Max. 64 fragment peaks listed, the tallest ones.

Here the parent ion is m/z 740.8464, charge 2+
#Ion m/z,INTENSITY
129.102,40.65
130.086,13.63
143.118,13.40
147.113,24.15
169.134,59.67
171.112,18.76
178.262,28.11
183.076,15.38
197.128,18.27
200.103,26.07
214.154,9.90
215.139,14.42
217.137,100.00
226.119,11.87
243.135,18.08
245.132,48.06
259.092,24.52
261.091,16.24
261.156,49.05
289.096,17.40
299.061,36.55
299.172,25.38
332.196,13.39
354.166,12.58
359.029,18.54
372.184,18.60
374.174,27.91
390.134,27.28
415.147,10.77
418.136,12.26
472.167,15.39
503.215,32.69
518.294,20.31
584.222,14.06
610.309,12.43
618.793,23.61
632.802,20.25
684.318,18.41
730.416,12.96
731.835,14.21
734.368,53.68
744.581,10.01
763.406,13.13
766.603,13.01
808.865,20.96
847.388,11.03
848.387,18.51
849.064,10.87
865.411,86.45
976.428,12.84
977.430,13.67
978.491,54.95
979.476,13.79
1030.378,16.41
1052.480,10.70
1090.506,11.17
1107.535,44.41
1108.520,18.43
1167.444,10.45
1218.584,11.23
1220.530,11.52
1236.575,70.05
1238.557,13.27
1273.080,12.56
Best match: LMEEIMSEKENK
Chance of being right: 90%
Competing matches: none found
Elemental formula: C61H105N15O23S2
Cleavages seen: 9 of 11
Observed mass: 1479.678 Da
Assignments: 217.137 = a2; 865.411 = y7; 1236.575 = y10; 978.491 = y8; 734.368 = y6; 261.156 = y2; 245.132 = b2; 1107.535 = y9; 129.102 = y1-H2O; 503.215 = b4; 374.174 = b3; 390.134 = int(MEE); 259.092 = int(EE); 147.113 = y1; 618.793 = y10 2+; 518.294 = y4; 372.184 = y3-H2O; 848.387 = y7-NH3; 684.318 = y11 2+; 243.135 = int(EI); 261.091 = int(ME); 215.139 = int(EI-CO); 130.086 = y1-NH3; 1090.506 = y9-NH3

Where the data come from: Species: Mus musculus. Sample conditions: material: kidney; time: adult; extract: 80S ribosome (monosome) proteins. Digestion protease: trypsin. Mass spectrometer: Orbitrap Fusion Lumos. Fragmentation method: HCD.